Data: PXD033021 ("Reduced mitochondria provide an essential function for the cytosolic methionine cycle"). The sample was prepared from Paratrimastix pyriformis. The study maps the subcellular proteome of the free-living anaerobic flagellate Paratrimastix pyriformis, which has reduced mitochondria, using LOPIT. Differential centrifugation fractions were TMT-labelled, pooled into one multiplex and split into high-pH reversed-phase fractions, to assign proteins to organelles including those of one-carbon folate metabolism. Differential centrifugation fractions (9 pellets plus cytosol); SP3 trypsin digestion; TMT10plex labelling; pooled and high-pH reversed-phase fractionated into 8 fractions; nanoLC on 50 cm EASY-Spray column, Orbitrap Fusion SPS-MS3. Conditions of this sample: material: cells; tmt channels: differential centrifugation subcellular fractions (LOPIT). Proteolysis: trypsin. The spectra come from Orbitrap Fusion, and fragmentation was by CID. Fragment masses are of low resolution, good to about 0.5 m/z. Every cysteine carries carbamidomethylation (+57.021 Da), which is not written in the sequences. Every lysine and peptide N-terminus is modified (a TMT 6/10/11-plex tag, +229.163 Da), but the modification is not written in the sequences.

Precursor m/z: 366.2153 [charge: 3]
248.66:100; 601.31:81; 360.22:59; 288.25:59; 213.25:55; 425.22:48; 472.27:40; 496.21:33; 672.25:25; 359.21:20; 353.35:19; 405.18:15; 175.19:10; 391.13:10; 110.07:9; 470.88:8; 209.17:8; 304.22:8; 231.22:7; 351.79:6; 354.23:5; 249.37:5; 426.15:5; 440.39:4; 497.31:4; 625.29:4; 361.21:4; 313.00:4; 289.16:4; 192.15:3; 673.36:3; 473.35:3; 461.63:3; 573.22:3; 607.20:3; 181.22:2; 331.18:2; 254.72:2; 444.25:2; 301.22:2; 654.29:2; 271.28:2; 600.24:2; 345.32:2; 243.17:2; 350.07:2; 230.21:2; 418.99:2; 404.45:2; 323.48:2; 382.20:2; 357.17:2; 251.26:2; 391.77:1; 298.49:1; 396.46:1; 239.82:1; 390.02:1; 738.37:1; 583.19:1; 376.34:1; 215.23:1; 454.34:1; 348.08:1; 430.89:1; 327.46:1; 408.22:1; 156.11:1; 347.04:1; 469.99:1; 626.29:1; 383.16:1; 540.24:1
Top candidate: ELEAHLR - 0.99
Formula: C45[13C]4H82N13[15N]O14
Theoretical neutral mass: 1095.6239 Da
Error: +0.1 ppm
Bond coverage: 6 of 6
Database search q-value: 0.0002
From protein: Protein HGH1 homolog (PAPYR_3998, A0ABQ8UNR0)
Residues: 328-334
Explained peaks: 175.19 (y1) | 288.25 (y2) | 425.22 (y3) | 213.25 (y3^2+) | 496.21 (y4) | 248.66 (y4^2+) | 625.29 (y5) | 209.17 (y5^3+) | 359.21 (b1) | 472.27 (b2) | 601.31 (b3) | 672.25 (b4) | 405.18 (b5^2+) | 304.22 (y5-18^2+) | 331.18 (a1) | 360.22 (precursor-18^3+) | 110.07 (Imm-H) | 426.15 (y3 isotope) | 473.35 (b2 isotope) | 497.31 (y4 isotope) | 626.29 (y5 isotope) | 673.36 (b4 isotope)